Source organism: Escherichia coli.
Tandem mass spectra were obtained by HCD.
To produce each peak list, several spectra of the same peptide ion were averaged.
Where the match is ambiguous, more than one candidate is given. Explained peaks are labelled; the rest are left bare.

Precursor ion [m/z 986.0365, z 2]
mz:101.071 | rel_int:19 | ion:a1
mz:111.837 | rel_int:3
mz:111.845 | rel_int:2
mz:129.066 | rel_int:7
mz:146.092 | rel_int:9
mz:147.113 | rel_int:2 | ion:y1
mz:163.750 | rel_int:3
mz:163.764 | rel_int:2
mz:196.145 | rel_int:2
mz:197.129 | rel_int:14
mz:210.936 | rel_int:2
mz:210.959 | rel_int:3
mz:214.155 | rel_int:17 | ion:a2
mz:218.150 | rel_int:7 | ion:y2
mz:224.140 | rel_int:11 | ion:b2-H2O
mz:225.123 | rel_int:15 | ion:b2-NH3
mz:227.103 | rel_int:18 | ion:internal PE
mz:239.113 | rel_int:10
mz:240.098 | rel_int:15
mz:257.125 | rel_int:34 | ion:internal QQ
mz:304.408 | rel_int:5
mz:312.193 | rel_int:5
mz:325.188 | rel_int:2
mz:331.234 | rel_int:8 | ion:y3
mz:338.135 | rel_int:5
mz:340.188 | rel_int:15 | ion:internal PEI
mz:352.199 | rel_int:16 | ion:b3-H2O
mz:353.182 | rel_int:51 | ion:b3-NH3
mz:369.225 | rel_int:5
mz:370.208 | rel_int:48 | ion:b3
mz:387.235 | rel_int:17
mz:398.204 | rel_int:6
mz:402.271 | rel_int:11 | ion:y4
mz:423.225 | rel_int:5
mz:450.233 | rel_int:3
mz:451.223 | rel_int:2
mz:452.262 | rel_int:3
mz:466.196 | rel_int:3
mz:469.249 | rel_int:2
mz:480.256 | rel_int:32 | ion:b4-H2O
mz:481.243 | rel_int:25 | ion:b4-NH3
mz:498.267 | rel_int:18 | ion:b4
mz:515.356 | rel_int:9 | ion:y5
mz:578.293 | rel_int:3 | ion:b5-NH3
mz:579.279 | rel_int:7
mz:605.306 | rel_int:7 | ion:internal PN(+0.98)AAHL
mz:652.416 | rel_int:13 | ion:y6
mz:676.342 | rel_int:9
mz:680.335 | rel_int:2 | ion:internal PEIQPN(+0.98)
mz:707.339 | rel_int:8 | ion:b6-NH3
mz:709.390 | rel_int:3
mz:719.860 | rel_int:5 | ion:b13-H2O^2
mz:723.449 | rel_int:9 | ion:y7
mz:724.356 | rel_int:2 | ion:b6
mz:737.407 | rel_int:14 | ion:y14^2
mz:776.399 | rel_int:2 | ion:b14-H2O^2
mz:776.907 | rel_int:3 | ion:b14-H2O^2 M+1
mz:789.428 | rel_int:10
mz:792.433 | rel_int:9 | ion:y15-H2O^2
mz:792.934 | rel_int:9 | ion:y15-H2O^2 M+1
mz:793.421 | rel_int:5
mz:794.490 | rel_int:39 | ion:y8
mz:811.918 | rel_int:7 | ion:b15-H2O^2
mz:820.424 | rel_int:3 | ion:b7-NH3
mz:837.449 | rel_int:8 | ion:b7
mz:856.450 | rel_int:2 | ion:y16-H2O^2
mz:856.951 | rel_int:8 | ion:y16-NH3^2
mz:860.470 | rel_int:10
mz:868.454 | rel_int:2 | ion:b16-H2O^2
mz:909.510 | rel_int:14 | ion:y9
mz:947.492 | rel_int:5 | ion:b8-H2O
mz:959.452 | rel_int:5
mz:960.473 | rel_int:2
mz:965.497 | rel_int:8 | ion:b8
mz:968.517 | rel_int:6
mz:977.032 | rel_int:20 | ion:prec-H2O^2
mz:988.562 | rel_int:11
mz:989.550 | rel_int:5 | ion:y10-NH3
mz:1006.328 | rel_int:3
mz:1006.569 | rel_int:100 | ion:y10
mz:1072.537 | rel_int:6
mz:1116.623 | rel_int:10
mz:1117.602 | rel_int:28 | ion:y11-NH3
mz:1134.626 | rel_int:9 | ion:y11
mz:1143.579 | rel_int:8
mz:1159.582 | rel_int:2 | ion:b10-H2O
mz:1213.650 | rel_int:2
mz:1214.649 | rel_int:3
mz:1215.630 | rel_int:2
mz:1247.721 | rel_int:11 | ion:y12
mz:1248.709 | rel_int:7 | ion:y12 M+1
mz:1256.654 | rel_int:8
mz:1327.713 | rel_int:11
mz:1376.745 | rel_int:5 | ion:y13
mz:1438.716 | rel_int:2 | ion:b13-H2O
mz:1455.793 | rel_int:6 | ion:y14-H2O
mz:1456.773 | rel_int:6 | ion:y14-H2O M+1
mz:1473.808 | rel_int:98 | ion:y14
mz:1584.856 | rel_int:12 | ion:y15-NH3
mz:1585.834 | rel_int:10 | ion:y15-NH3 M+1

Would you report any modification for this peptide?
Yes. The peptide carries the following: deamidation on N10.

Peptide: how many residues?
18 amino acid residues.

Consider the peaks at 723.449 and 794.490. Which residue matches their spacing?
The peaks are 71.041 apart, matching alanine (A) with residue mass 71.037.

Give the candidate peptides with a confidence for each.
{"QLQQPEIQPN(+0.98)AAHLALAK": 0.98}

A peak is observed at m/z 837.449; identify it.
m/z 837.449 is assigned as b7, that is, the first 7 residues (QLQQPEI), charge 1+.

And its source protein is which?
NAD-dependent protein deacylase (cobB, P75960), residues 98 to 115.

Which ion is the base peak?
Peak at m/z 1006.569, assigned y10: the last 10 residues (PNAAHLALAK), charge 1+.

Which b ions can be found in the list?
b3, b4, b6, b7 and b8.